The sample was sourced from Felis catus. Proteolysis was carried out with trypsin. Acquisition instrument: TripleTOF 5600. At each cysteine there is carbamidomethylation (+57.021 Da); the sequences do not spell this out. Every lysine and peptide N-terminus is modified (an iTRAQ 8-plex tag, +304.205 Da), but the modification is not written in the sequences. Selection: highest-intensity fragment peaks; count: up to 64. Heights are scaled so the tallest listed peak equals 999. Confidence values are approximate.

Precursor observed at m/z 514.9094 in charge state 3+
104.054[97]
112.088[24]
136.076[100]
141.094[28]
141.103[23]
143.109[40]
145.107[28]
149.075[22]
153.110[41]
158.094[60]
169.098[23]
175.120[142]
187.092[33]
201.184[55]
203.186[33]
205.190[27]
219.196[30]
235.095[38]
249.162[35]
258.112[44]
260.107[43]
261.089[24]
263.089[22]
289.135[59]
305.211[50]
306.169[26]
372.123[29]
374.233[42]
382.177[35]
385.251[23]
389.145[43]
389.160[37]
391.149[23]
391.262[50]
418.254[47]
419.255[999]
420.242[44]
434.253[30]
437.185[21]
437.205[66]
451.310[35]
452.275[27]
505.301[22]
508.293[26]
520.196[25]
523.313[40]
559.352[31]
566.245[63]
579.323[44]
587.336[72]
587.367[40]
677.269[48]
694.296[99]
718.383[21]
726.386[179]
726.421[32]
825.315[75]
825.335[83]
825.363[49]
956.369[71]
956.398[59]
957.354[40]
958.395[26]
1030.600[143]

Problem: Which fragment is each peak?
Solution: imm. M at 104.054, imm. R-NH3 at 112.088, int. PA-CO at 141.103, y1-NH3 at 158.094, int. PA at 169.098, y1 at 175.120, int. MQ at 260.107, int. EM at 261.089, int. MM at 263.089, y2-NH3 at 289.135, intact tag at 305.211, int. MQE at 389.145, a1 at 391.262, b1 at 419.255, y3 at 437.205, a3 at 559.352, y4 at 566.245, b3 at 587.336, y5-NH3 at 677.269, y5 at 694.296, b4 at 718.383, y6 at 825.335, y7 at 956.369

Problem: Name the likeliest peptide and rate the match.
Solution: NPAMMQEMMR (0.99)

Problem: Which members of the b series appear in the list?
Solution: b1, b3 and b4.